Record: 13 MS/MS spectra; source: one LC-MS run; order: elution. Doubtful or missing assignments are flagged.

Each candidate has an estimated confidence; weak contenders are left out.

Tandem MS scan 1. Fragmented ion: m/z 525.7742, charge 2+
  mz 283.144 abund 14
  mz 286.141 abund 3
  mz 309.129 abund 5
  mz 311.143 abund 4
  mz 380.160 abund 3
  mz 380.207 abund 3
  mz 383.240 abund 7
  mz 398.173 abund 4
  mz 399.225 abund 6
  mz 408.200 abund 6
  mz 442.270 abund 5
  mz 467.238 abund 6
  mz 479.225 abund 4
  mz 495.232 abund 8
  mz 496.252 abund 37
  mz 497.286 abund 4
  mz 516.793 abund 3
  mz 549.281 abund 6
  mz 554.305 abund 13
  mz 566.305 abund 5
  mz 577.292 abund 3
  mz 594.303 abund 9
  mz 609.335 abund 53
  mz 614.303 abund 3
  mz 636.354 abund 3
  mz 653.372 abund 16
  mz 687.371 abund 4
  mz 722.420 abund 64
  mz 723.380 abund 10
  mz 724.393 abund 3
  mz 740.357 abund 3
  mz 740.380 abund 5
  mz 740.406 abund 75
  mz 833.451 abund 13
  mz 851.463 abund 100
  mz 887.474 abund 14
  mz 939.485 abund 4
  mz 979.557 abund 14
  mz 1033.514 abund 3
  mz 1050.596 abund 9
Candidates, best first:
1) YFSVGNHVK (almost certain)
Error: +4.2 ppm
Assigned peaks:
mz,ion
383.240,y3
497.286,y4
554.305,y5
653.372,y6
740.406,y7
887.474,y8
311.143,b2
398.173,b3
636.354,y6-NH3
723.380,y7-NH3
380.160,b3-H2O
479.225,b4-H2O
283.144,a2
309.129,internal-GNH
408.200,internal-VGNH

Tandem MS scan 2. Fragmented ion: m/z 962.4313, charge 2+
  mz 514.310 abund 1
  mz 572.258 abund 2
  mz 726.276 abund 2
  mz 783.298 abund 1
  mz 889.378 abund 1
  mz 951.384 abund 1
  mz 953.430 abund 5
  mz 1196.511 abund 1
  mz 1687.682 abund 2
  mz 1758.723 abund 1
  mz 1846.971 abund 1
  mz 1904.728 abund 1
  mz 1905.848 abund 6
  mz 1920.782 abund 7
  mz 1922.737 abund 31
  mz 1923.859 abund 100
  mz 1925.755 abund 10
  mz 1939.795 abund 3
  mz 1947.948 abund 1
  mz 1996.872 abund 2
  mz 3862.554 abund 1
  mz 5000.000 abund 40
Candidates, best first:
1) EEIEAYSENTDEPNRK (highly likely)
Error: -0.7 ppm
Assigned peaks:
mz,ion
514.310,y4
572.258,b5
951.384,b8
889.378,b15^2+
953.430,precursor-H2O^2+
1923.859,precursor

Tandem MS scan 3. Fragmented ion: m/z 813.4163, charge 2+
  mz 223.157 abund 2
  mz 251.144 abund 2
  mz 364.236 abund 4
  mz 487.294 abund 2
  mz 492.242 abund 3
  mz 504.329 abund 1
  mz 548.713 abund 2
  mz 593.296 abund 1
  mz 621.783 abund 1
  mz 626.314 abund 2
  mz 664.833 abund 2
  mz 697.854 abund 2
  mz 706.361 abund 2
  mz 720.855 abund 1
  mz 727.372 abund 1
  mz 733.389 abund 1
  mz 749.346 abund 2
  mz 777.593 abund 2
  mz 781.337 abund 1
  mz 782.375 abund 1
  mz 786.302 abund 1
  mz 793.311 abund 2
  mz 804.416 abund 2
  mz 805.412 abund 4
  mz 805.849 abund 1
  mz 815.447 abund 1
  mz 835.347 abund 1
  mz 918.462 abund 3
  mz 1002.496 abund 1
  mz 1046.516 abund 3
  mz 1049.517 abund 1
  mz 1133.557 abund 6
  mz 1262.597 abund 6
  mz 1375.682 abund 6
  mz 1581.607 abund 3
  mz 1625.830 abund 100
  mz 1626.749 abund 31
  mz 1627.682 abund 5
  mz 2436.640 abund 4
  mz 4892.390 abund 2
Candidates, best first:
1) HLIESGANVNVTSER (almost certain)
Error: +0.7 ppm
Assigned peaks:
mz,ion
492.242,y4
804.416,y7
918.462,y8
1046.516,y10
1133.557,y11
1262.597,y12
1375.682,y13
364.236,b3
223.157,a2
1625.830,precursor

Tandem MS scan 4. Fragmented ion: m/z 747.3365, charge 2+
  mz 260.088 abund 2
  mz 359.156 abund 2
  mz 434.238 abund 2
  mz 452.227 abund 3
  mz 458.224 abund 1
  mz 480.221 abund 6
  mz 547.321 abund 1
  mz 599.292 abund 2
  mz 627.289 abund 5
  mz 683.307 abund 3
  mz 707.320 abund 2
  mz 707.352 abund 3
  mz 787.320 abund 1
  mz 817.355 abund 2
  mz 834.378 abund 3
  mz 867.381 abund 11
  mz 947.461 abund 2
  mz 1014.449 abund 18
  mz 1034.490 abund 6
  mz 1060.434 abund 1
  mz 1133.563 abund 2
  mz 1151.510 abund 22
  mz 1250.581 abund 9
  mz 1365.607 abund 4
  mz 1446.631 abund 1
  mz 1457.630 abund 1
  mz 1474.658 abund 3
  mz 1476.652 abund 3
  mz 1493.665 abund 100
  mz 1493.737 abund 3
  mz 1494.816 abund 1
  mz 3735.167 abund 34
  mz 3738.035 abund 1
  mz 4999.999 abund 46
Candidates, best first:
1) GADVHFC[+57.0215]C[+57.0215]LGTTR (almost certain)
Error: +2.2 ppm
Assigned peaks:
mz,ion
434.238,y4
547.321,y5
707.352,y6
867.381,y7
1014.449,y8
1151.510,y9
1250.581,y10
1365.607,y11
683.307,y11^2+
480.221,b5
627.289,b6
787.320,b7
1060.434,b9
452.227,a5
599.292,a6
1493.665,precursor
Probably mixed in: SGDVVSIQGC[+57.0215]QDVK/2 at m/z 746.36, with b3 260.088, b4 359.156, b5 458.224, y7 834.378, y8 947.461, y9 1034.490, y10 1133.563

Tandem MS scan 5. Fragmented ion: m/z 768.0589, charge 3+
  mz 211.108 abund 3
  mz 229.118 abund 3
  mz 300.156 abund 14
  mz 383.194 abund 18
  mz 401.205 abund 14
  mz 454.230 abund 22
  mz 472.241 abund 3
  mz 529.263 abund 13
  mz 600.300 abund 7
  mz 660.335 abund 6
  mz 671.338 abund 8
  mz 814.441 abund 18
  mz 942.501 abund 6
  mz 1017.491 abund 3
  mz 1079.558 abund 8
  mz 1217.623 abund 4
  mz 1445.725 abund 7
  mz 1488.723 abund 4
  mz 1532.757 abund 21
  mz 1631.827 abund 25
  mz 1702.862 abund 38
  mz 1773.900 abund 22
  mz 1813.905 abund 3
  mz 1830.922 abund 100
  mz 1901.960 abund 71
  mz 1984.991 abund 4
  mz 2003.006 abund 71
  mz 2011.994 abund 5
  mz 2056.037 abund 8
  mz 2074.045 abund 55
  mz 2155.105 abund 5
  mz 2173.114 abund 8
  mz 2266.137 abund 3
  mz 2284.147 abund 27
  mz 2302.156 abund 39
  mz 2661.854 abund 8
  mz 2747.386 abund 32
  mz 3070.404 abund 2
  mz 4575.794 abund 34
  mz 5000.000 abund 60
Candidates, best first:
1) [+42.0106]-SVATAGAAVSTQHHQPTAEQIR (almost certain)
Error: +3.8 ppm
Assigned peaks:
mz,ion
814.441,y7
942.501,y8
1079.558,y9
1445.725,y12
1532.757,y13
1631.827,y14
1702.862,y15
1773.900,y16
1830.922,y17
1901.960,y18
2003.006,y19
2074.045,y20
2173.114,y21
229.118,b2
300.156,b3
401.205,b4
472.241,b5
529.263,b6
600.300,b7
671.338,b8
1488.723,b15
1813.905,y17-NH3
1984.991,y19-H2O
2056.037,y20-H2O
2155.105,y21-H2O
211.108,b2-H2O
383.194,b4-H2O
454.230,b5-H2O
2302.156,precursor

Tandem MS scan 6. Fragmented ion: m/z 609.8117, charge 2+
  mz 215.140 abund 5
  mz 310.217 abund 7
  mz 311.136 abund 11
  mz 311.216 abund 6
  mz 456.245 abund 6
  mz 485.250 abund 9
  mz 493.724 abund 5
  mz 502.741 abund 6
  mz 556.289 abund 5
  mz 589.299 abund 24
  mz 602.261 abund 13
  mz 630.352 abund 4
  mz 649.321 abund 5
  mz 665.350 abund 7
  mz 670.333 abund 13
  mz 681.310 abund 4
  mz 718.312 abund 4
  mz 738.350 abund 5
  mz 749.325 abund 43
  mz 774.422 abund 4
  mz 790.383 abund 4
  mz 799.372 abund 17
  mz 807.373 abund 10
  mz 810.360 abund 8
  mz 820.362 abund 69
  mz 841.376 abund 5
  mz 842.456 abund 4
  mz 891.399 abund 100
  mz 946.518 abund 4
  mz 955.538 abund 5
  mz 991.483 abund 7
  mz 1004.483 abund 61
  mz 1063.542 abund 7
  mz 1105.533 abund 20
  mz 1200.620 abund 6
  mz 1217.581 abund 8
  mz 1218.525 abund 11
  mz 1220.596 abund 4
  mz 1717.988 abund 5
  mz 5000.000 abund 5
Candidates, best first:
1) ITIAAC[+57.0215]GELDR (almost certain)
Error: +1.2 ppm
Assigned peaks:
mz,ion
589.299,y5
749.325,y6
820.362,y7
891.399,y8
1004.483,y9
502.741,y9^2+
1105.533,y10
215.140,b2

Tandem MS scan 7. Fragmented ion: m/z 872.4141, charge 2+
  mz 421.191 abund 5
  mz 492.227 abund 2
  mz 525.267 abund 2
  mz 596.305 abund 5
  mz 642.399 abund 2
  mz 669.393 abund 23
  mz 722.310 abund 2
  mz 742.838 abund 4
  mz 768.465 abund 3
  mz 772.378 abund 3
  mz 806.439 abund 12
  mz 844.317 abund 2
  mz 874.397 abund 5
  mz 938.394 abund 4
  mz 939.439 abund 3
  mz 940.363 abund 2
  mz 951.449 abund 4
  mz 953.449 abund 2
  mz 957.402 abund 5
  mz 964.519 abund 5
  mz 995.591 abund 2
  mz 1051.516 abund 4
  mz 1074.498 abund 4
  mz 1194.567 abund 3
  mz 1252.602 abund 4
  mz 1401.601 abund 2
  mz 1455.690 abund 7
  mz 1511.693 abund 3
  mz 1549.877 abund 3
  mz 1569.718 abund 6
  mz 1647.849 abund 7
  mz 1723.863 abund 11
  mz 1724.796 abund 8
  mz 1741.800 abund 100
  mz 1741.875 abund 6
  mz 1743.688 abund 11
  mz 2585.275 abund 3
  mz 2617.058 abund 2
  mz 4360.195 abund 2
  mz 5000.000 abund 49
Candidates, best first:
1) IFC[+57.0215]AQC[+57.0215]GTPLAYQSK (highly likely)
Error: +0.9 ppm
Assigned peaks:
mz,ion
525.267,y4
596.305,y5
806.439,y7
964.519,y9
1252.602,y11
421.191,b3
492.227,b4
938.394,b8

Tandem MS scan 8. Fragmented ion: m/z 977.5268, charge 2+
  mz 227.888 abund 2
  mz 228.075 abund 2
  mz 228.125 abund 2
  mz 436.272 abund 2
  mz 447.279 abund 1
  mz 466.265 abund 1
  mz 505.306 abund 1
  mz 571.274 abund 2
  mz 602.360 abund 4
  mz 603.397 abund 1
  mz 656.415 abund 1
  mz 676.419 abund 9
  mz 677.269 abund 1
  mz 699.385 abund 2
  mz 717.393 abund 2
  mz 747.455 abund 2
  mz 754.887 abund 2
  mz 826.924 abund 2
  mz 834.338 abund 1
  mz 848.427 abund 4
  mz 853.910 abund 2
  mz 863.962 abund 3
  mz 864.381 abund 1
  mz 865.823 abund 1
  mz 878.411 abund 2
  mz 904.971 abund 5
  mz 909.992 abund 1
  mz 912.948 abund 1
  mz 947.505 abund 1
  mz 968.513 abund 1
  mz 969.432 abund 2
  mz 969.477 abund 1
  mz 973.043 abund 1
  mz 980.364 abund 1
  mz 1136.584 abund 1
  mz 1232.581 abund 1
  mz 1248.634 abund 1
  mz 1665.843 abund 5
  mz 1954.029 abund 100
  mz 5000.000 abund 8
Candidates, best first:
1) LNVHIVAHTHDDVGWLK (more likely than not)
2) INVHIVAHTHDDVGWLK (less likely)
Leucine and isoleucine cannot be told apart here.
Assigned peaks (first sequence):
mz,ion
602.360,y5
717.393,y6
969.477,y8
863.962,y15^2+
676.419,b6
747.455,b7
754.887,b14^2+
699.385,y6-H2O
968.513,precursor-H2O^2+
1954.029,precursor

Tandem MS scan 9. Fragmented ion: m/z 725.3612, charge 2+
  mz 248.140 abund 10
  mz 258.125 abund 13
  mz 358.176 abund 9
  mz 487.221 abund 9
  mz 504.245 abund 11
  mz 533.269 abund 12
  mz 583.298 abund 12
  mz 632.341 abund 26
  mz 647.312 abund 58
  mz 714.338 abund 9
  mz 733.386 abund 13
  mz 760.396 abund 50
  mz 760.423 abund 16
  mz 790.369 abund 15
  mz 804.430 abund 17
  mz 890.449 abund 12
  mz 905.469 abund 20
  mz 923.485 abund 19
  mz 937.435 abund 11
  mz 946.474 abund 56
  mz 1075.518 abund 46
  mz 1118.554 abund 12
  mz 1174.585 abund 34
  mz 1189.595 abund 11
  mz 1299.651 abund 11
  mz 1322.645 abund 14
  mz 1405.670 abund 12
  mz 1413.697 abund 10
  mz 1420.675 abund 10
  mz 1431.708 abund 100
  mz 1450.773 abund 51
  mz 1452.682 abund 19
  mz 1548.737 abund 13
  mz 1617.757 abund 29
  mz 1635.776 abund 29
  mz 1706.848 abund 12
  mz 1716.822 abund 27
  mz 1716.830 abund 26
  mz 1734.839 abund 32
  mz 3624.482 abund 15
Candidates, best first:
1) QFVEWLNETQR (almost certain)
Error: +2.1 ppm
Assigned peaks:
mz,ion
533.269,y4
647.312,y5
760.396,y6
946.474,y7
1075.518,y8
1174.585,y9
504.245,b4
258.125,b2-H2O
358.176,b3-NH3
487.221,b4-NH3
248.140,a2

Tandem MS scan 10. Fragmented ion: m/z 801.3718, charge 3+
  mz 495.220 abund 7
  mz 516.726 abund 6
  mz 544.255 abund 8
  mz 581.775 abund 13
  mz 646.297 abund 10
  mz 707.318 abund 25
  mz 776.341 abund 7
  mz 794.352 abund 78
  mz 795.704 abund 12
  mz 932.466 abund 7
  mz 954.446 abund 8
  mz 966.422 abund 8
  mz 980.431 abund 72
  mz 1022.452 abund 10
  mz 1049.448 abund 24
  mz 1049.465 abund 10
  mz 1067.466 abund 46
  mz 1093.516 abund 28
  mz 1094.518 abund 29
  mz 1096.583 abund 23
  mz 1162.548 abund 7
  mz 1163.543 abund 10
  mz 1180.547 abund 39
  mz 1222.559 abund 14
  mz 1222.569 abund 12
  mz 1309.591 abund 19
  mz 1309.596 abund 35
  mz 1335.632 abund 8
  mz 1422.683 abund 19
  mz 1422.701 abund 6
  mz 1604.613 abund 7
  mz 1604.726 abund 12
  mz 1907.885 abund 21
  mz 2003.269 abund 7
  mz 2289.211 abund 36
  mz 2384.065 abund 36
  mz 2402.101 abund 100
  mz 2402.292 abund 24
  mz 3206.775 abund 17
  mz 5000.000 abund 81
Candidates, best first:
1) EIDHPTTDGTLELWSYEMHK (highly likely)
Error: +1.6 ppm
Assigned peaks:
mz,ion
544.255,y4
707.318,y5
794.352,y6
980.431,y7
1093.516,y8
1222.559,y9
1335.632,y10
1907.885,y16
954.446,y16^2+
495.220,b4
966.422,b9
1067.466,b10
1180.547,b11
1309.591,b12
1422.683,b13
776.341,y6-H2O
1049.448,b10-H2O
1162.548,b11-H2O
581.775,b11-H2O^2+
646.297,b12-H2O^2+
2402.101,precursor
1094.518,y8 13C
1163.543,b11-H2O 13C

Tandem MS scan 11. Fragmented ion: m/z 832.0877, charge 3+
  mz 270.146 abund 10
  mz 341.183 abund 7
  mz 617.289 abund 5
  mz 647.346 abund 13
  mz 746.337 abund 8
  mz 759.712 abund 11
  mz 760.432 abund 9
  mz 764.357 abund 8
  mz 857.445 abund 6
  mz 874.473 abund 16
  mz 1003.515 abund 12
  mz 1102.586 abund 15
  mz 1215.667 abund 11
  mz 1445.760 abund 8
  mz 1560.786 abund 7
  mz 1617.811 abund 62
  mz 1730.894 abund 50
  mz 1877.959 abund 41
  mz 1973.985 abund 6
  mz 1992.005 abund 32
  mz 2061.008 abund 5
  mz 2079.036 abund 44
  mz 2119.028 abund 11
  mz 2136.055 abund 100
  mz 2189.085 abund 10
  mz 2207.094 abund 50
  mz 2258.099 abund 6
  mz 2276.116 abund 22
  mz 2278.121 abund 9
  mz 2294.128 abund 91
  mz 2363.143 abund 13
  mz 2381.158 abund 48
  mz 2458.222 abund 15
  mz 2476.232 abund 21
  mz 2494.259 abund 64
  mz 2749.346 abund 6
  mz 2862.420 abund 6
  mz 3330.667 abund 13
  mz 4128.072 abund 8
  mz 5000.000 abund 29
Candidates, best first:
1) LSSAGSNFLGDTELVENLENTKR (almost certain)
Error: +2.6 ppm
Assigned peaks:
mz,ion
647.346,y5
760.432,y6
874.473,y7
1003.515,y8
1102.586,y9
1215.667,y10
1445.760,y12
1560.786,y13
1617.811,y14
1730.894,y15
1877.959,y16
1992.005,y17
2079.036,y18
2136.055,y19
2207.094,y20
2294.128,y21
2381.158,y22
617.289,b7
764.357,b8
857.445,y7-NH3
1973.985,y17-H2O
2061.008,y18-H2O
2119.028,y19-NH3
2189.085,y20-H2O
2276.116,y21-H2O
2363.143,y22-H2O
270.146,b3-H2O
341.183,b4-H2O

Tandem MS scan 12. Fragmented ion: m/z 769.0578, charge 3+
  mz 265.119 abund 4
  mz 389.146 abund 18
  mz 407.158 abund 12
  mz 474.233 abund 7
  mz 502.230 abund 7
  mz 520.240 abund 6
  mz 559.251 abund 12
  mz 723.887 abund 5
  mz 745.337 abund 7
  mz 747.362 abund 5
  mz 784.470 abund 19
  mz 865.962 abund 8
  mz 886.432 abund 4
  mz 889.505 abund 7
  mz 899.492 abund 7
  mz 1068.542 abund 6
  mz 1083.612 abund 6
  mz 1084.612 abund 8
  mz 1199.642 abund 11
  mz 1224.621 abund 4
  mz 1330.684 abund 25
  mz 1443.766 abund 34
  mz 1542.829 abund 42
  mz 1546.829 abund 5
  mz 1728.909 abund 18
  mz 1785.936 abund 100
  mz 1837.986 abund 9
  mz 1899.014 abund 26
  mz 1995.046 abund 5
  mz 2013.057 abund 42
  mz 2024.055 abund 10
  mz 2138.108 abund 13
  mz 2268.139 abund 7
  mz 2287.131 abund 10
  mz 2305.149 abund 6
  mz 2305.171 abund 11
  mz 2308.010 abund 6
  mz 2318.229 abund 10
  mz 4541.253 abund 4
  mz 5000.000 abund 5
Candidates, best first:
1) EYNLGWVIMDGNDPTKILAR (highly likely)
Error: -2.5 ppm
Assigned peaks:
mz,ion
1084.612,y10
1199.642,y11
1330.684,y12
1443.766,y13
1542.829,y14
1728.909,y15
1785.936,y16
1899.014,y17
2013.057,y18
407.158,b3
520.240,b4
1995.046,y18-H2O
389.146,b3-H2O
502.230,b4-H2O
559.251,b5-H2O
745.337,b6-H2O
265.119,a2
2305.171,precursor

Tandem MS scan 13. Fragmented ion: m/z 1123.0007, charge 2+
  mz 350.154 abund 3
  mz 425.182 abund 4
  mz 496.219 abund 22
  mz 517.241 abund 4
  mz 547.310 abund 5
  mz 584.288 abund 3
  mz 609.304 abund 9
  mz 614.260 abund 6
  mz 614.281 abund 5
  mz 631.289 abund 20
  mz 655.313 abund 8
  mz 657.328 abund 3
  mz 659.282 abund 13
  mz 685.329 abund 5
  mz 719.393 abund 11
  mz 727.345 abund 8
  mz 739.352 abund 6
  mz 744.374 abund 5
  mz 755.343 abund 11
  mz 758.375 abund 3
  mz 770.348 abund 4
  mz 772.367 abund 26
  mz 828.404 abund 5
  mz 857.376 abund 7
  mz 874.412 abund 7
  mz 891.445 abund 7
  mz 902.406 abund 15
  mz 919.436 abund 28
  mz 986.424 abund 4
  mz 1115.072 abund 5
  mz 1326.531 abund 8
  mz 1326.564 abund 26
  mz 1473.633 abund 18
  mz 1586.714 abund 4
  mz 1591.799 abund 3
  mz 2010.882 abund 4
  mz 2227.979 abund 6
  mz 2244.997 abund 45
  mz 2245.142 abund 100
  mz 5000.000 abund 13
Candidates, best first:
1) AYNFYLFPENESDAFDFR (almost certain)
Error: +3.0 ppm
Assigned peaks:
mz,ion
584.288,y4
655.313,y5
770.348,y6
857.376,y7
986.424,y8
1326.564,y11
1473.633,y12
1586.714,y13
2010.882,y16
496.219,b4
659.282,b5
772.367,b6
919.436,b7
755.343,b6-NH3
902.406,b7-NH3
631.289,a5
744.374,a6
891.445,a7
2244.997,precursor
425.182,internal-YNF

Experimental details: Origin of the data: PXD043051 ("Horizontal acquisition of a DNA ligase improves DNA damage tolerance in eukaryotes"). Organism(s): Adineta vaga. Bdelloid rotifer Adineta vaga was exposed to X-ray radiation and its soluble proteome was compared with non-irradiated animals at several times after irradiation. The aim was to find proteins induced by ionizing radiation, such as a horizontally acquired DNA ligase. Soluble protein extraction by Dounce lysis, dialysis, FASP tryptic digestion, nanoUHPLC (C18 25 cm) on timsTOF Pro (Bruker) nanoLC-MS/MS. The sample: material: whole animal soluble protein extract. Proteolysis: trypsin. Acquisition instrument: timsTOF Pro.